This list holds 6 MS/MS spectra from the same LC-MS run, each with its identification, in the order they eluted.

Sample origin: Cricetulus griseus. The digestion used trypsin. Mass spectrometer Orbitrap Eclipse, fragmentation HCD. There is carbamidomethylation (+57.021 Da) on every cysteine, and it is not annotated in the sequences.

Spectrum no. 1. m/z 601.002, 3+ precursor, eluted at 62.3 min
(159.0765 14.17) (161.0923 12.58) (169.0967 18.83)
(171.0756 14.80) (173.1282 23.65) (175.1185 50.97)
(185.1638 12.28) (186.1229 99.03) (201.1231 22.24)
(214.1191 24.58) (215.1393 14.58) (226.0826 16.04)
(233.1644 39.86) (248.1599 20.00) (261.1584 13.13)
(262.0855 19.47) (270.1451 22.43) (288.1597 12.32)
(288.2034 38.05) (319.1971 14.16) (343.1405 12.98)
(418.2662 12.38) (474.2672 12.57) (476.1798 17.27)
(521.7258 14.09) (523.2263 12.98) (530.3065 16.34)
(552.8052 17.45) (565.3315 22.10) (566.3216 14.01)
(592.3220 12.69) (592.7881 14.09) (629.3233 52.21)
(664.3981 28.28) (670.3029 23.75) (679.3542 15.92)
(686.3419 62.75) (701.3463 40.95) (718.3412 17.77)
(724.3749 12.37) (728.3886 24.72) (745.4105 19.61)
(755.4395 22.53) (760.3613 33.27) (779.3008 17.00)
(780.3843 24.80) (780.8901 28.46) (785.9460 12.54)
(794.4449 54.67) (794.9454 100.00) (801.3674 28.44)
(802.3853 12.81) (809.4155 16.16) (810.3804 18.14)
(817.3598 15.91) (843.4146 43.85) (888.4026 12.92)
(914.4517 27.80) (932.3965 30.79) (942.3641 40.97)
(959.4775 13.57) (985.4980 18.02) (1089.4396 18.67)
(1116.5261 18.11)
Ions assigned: 248.1599 [y2 +TK], 319.1971 [y3 +A], 418.2662 [y4 +V], 565.3315 [y5 +F], 664.3981 [y6 +V], 794.4449 [y14++], 214.1191 [b2 +NV], 809.4155 [b7], 201.1231 [y4-NH3++], 186.1229 [a2], 794.9454 [y14++ M+1]
Leading candidate: NVVRPQDQTVVFVATK (prob. 90%)
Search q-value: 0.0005; Stretches of unproven order: N1-V2, V3-D7, Q8-V10, T15-K16

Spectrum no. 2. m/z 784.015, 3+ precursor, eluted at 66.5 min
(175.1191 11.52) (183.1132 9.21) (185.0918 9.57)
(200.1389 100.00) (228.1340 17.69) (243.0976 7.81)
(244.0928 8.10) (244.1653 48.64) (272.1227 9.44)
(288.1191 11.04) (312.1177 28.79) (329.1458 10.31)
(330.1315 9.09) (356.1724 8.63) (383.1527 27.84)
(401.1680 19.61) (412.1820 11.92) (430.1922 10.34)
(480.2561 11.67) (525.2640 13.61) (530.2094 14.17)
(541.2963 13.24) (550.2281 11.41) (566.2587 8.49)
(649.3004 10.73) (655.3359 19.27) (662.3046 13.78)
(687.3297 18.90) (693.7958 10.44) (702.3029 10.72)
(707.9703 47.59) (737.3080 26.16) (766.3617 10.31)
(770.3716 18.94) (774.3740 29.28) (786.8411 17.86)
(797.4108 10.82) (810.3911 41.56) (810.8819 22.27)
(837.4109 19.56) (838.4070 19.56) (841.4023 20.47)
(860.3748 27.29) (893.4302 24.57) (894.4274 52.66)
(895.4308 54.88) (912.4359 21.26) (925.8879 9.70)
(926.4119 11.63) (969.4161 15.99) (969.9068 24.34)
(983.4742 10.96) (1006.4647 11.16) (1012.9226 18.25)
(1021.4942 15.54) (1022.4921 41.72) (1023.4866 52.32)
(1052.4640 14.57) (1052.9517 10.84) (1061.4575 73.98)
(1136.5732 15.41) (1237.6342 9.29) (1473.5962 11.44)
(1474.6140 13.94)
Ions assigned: 244.1653 [y2 +PK], 541.2963 [y5 +PAE], 655.3359 [y7 +GG], 770.3716 [y8 +D], 841.4023 [y9 +A], 912.4359 [y10 +A], 983.4742 [y11 +A], 649.3004 [y14++ +QDA], 810.3911 [y18++], 243.0976 [b2 +[+42.0106]-AE], 330.1315 [b3 +S], 401.1680 [b4 +A], 530.2094 [b5 +E], 894.4274 [y10-H2O], 895.4308 [y10-NH3], 312.1177 [b3-H2O], 383.1527 [b4-H2O], 244.0928 [internal-ADG], 288.1191 [internal-ESA], 329.1458 [internal-DAAA], 566.2587 [internal-PPGAQD]
Leading candidate: [+42.0106]-AESAESGGPPGAQDAAAADGGPAEPK (prob. 99%)
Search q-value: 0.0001; Stretches of unproven order: A1-E2, S6-G8, P9-A12, Q13-A15, P22-E24, P25-K26

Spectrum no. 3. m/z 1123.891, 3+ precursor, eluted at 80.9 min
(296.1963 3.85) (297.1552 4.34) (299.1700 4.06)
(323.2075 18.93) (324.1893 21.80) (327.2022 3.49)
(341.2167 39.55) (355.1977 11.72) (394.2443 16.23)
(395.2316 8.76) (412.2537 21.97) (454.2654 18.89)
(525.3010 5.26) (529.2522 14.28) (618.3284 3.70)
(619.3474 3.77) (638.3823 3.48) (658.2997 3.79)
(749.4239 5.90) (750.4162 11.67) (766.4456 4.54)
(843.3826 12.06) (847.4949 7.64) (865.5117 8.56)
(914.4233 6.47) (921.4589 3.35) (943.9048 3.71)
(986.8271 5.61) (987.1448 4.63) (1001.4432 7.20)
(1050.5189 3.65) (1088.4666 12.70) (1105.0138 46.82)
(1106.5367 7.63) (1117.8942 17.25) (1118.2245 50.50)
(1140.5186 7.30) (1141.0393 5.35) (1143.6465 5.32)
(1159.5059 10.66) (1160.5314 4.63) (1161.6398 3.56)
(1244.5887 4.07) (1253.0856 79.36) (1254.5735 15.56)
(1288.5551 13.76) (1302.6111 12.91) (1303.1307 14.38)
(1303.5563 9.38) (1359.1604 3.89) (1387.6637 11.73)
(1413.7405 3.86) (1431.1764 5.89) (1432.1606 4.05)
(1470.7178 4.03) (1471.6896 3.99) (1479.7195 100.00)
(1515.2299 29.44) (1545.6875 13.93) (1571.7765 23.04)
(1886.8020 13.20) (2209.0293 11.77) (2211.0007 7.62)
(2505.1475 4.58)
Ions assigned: 529.2522 [y4], 658.2997 [y5 +E], 843.3826 [y7 +GQ], 914.4233 [y8 +A], 1001.4432 [y9 +S], 1088.4666 [y10 +S], 1159.5059 [y11 +A], 1288.5551 [y12 +E], 1545.6875 [y15 +SAV], 1886.8020 [y18 +PED], 943.9048 [y18++], 2209.0293 [y21 +PPK], 1105.0138 [y21++], 1140.5186 [y22++ +A], 2505.1475 [y24 +PQ], 1253.0856 [y24++], 1302.6111 [y25++ +V], 1359.1604 [y26++ +L], 1387.6637 [y27++ +G], 1431.1764 [y28++ +S], 1479.7195 [y29++ +P], 1515.2299 [y30++ +A], 1571.7765 [y31++ +L], 341.2167 [b3 +QVL], 412.2537 [b4 +A], 766.4456 [b8], 865.5117 [b9 +V], 1161.6398 [b12 +PQA], 1244.5887 [y24-NH3++], 1470.7178 [y29-H2O++], 323.2075 [b3-H2O], 324.1893 [b3-NH3], 394.2443 [b4-H2O], 395.2316 [b4-NH3], 749.4239 [b8-NH3], 847.4949 [b9-H2O], 1143.6465 [b12-H2O], 1117.8942 [precursor-H2O+++], 1118.2245 [precursor-NH3+++], 297.1552 [internal-PQA], 355.1977 [internal-KPE], 454.2654 [internal-PSGLV]
Leading candidate: QVLAPSGLVPQAPPKPEDSAVEASSAGQEPCPR (prob. 99%)
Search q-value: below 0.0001; Stretches of unproven order: Q1-V2, P10-Q11, P13-K15, P16-D18, S19-V21, G27-Q28, P30-R33

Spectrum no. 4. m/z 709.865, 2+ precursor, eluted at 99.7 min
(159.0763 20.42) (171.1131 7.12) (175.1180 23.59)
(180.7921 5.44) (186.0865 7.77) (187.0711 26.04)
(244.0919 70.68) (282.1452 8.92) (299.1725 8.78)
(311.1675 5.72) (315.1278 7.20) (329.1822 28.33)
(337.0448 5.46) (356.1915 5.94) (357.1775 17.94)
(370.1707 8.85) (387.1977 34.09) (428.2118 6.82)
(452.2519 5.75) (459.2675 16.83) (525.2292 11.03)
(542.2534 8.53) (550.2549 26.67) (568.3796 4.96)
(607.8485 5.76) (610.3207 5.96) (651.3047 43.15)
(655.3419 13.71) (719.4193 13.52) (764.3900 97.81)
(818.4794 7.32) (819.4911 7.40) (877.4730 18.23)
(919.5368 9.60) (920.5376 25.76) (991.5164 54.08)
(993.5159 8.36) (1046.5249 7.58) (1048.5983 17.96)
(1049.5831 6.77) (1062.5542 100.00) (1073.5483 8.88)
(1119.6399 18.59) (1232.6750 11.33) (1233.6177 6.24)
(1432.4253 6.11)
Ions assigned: 175.1180 [y1 +R], 387.1977 [y3 +PD], 550.2549 [y4 +Y], 651.3047 [y5 +T], 764.3900 [y6 +L], 877.4730 [y7 +I], 991.5164 [y8 +N], 1062.5542 [y9 +A], 187.0711 [b2 +DA], 244.0919 [b3 +G], 357.1775 [b4 +I], 428.2118 [b5 +A], 542.2534 [b6 +N], 655.3419 [b7 +I], 370.1707 [y3-NH3], 525.2292 [b6-NH3], 159.0763 [a2], 329.1822 [a4], 171.1131 [internal-GI], 186.0865 [internal-AN], 299.1725 [internal-IAN], 356.1915 [internal-GIAN]
Leading candidate: DAGIANILTYPDR (prob. 99%)
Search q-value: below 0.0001; Stretches of unproven order: D1-A2, P11-D12
Further peaks fit a co-eluting peptide: EGIAQTVFLGLNR, 2+, precursor 709.39. Ions: 459.2675 [y4], 719.4193 [y6], 818.4794 [y7], 919.5368 [y8]

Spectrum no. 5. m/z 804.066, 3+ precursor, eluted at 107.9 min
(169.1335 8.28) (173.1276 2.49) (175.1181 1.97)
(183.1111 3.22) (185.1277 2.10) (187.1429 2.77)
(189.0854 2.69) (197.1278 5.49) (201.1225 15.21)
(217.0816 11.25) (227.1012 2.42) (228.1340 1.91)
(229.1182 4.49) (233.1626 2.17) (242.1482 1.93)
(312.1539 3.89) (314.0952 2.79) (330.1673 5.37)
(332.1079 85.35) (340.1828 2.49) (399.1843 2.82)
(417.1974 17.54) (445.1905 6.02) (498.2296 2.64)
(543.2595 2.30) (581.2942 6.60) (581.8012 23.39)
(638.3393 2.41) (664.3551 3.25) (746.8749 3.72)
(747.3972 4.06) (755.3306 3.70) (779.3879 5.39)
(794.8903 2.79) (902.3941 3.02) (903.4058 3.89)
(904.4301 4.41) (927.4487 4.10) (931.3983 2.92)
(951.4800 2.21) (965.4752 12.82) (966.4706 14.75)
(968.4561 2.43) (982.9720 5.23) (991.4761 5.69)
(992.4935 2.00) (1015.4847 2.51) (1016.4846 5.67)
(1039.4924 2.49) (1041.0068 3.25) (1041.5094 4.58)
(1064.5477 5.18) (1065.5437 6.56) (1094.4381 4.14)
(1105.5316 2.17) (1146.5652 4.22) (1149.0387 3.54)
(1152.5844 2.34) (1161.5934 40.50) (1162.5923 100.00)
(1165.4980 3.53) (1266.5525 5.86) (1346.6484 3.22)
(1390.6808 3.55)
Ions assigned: 581.2942 [y5], 951.4800 [y8 +EQL], 1064.5477 [y9 +L], 927.4487 [y16++], 991.4761 [y17++ +Q], 1041.0068 [y18++ +V], 1105.5316 [y19++ +E], 1149.0387 [y20++ +S], 201.1225 [b2 +LS], 330.1673 [b3 +E], 1346.6484 [b12], 794.8903 [b14++ +LE], 982.9720 [y17-NH3++], 183.1111 [b2-H2O], 312.1539 [b3-H2O], 173.1276 [a2], 1041.5094 [y18++ M+1], 1065.5437 [y9 M+1]
Leading candidate: LSEVQNMASEEKLEQLLSSM[+15.9949]K (prob. 90%)
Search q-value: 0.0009; Stretches of unproven order: N6-K12, Q15-L16, L17-K21
Further peaks fit a co-eluting peptide: TDDIPVWDQEFLK, 2+, precursor 803.39. Ions: 217.0816 [b2], 332.1079 [b3], 445.1905 [b4], 779.3879 [y6], 965.4752 [y7], 1161.5934 [y9]

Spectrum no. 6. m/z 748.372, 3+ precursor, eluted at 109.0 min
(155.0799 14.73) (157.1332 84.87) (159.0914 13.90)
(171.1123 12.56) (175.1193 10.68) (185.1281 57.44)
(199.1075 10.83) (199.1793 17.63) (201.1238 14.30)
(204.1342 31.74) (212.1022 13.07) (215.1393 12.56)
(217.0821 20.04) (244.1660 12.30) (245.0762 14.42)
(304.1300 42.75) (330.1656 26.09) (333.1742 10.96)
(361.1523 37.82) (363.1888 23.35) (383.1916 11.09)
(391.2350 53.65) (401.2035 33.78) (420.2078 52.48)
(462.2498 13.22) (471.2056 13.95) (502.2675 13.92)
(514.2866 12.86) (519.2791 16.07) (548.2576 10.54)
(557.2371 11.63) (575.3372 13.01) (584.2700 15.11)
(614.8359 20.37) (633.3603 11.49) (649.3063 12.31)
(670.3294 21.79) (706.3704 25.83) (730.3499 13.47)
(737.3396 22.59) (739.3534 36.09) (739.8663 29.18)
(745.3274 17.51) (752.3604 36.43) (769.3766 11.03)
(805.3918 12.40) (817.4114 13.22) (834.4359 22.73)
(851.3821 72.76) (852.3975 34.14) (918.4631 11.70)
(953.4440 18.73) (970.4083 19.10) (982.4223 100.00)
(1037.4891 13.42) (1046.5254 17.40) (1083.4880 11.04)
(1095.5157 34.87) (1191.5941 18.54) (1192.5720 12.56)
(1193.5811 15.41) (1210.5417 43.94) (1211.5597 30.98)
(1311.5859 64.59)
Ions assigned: 363.1888 [y3 +SEK], 462.2498 [y4 +V], 575.3372 [y5 +L], 706.3704 [y6 +M], 834.4359 [y7 +Q], 1191.5941 [y10 +DEL], 557.2371 [b4], 670.3294 [b5 +L], 953.4440 [b8 +PDA], 584.2700 [b10++ +VD], 769.3766 [b13++ +ELQ], 817.4114 [y7-NH3], 730.3499 [y13-NH3++]
Leading candidate: YQQHLPDAVDELQMLVSEK (prob. 90%)
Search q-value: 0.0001; Stretches of unproven order: Y1-H4, P6-A8, E11-L12, S17-K19